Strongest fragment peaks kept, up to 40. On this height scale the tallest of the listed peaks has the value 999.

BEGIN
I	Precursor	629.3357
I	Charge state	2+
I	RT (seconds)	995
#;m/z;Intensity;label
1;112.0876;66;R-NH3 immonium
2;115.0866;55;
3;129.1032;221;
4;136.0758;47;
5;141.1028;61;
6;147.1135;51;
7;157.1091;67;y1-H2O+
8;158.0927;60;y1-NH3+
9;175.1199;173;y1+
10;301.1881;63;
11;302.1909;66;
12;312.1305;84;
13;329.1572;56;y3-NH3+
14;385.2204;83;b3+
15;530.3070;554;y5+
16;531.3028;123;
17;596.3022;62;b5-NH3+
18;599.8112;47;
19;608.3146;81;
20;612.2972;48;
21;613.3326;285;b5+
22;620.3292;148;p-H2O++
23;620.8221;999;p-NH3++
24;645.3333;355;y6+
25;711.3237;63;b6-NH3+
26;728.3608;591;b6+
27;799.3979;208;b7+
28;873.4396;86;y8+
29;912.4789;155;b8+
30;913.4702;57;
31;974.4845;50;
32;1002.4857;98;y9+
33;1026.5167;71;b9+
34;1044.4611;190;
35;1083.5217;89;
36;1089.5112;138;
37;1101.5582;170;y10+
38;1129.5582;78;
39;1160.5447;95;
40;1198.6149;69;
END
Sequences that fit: {"RVEIDDALNGR": "near certain, 99%"}
Theoretical neutral mass: 1256.6473 Da
Precursor mass error: +7.6 ppm
Bonds covered: 9 of 10
Precursor neutral mass: 1256.657 Da
Order not shown by the fragments: I4-D5

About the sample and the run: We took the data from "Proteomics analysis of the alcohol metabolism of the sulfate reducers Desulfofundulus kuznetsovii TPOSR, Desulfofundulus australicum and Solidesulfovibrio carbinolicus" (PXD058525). Recorded for this sample: material: cells; genotype: wild type; treatment: electron donor: ethanol; dose: 20 mM; medium: sulfate basal medium with cobalt and vitamin B12; time: mid-exponential phase. Proteins were subjected to digestion with trypsin. The instrument was Orbitrap Exploris 480, and the fragmentation method was HCD.